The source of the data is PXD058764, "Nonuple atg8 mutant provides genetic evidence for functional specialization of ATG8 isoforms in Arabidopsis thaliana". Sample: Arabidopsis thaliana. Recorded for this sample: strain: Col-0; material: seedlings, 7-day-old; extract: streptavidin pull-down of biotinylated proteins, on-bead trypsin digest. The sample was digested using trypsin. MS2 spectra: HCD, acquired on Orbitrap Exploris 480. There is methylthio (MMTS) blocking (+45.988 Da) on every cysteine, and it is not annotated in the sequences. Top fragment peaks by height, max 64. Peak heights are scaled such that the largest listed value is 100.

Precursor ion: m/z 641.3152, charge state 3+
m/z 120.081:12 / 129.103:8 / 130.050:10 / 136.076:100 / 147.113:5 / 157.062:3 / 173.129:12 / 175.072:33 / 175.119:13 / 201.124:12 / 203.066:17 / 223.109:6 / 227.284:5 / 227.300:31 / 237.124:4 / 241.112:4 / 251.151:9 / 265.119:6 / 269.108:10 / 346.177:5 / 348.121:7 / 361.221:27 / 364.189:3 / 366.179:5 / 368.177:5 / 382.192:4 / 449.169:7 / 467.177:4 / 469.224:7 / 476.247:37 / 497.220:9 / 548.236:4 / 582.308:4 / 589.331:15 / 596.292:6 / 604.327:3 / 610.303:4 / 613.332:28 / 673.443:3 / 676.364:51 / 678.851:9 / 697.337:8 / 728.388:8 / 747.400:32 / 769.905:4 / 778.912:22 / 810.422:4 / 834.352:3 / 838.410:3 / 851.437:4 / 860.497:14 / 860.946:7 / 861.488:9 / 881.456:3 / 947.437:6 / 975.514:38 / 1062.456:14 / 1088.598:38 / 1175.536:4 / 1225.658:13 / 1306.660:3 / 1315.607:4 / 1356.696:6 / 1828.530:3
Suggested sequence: DSYTVMHLDLASLDSVR (99%)
Mods: none | Molecular formula: C82H132N22O29S | Precursor error: -0.7 ppm | Share of listed intensity explained: 81% | Bond coverage: 14 of 16 | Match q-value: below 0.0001 | Order not fixed by the main ion series: D1-S2, S15-V16
Fragment matches:
m/z 120.081:12 [?] / 129.103:8 [?] / 130.050:10 [?] / 136.076:100 [imm. Y] / 147.113:5 [?] / 157.062:3 [?] / 173.129:12 [internal-TV-CO] / 175.072:33 [a2] / 175.119:13 [y1] / 201.124:12 [internal-TV] / 203.066:17 [b2] / 223.109:6 [?] / 227.284:5 [?] / 227.300:31 [?] / 237.124:4 [internal-YT-CO] / 241.112:4 [internal-MH-CO] / 251.151:9 [internal-HL] / 265.119:6 [internal-YT] / 269.108:10 [internal-MH] / 346.177:5 [internal-YTV-H2O] / 348.121:7 [b3-H2O] / 361.221:27 [y3] / 364.189:3 [internal-YTV] / 366.179:5 [internal-HLD] / 368.177:5 [internal-VMH] / 382.192:4 [internal-MHL] / 449.169:7 [b4-H2O] / 467.177:4 [b4] / 469.224:7 [internal-TVMH] / 476.247:37 [y4] / 497.220:9 [internal-MHLD] / 548.236:4 [b5-H2O] / 582.308:4 [?] / 589.331:15 [y5] / 596.292:6 [?] / 604.327:3 [y11-H2O 2+] / 610.303:4 [?] / 613.332:28 [y11 2+] / 673.443:3 [?] / 676.364:51 [y6] / 678.851:9 [y12 2+] / 697.337:8 [?] / 728.388:8 [y13 2+] / 747.400:32 [y7] / 769.905:4 [y14-H2O 2+] / 778.912:22 [y14 2+] / 810.422:4 [?] / 834.352:3 [b7] / 838.410:3 [?] / 851.437:4 [y15-H2O 2+] / 860.497:14 [?] / 860.946:7 [?] / 861.488:9 [?] / 881.456:3 [?] / 947.437:6 [b8] / 975.514:38 [y9] / 1062.456:14 [b9] / 1088.598:38 [y10] / 1175.536:4 [b10] / 1225.658:13 [y11] / 1306.660:3 [?] / 1315.607:4 [b12-H2O] / 1356.696:6 [y12] / 1828.530:3 [?]